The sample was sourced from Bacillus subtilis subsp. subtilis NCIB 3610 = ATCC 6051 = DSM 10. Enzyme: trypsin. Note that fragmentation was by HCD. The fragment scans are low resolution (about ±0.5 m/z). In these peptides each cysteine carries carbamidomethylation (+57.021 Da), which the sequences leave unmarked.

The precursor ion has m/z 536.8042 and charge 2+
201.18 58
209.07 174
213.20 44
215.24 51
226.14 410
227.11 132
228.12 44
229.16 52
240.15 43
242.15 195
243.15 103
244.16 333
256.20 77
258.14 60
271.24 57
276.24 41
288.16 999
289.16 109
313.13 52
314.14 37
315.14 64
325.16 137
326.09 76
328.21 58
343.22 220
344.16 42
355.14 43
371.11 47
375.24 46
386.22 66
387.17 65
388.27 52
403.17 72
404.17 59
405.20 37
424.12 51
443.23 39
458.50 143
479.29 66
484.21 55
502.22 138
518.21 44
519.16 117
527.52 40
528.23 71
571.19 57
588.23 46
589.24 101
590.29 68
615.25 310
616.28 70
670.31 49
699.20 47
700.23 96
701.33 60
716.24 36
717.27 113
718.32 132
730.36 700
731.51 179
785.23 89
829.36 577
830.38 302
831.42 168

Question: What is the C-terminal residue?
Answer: Arginine (R).

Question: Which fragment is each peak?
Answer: y2 at 288.16, y3 at 403.17, y4 at 502.22, y5 at 615.25, y6 at 730.36, y7 at 829.36, b2 at 244.16, b3 at 343.22, b5 at 571.19, b6 at 670.31, b7 at 785.23, y3-NH3 at 386.22, y4-H2O at 484.21, b2-H2O at 226.14, b3-H2O at 325.16, a3 at 315.14, y5 isotope at 616.28, y6 isotope at 731.51, y7 isotope at 830.38

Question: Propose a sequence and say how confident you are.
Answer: DKVDIVDLR
Probability correct: 0.99
Other possibilities: none

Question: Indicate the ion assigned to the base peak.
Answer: The peak at m/z 288.16 comes from y2, that is, the last 2 residues (LR), charge 1+.

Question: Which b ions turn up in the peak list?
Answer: b2, b3, b5, b6 and b7.

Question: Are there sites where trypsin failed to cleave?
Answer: 1, C-terminal to K2.

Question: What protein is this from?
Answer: Phosphate import ATP-binding protein PstB 1 (pstB1, P46342), residues 85 to 93.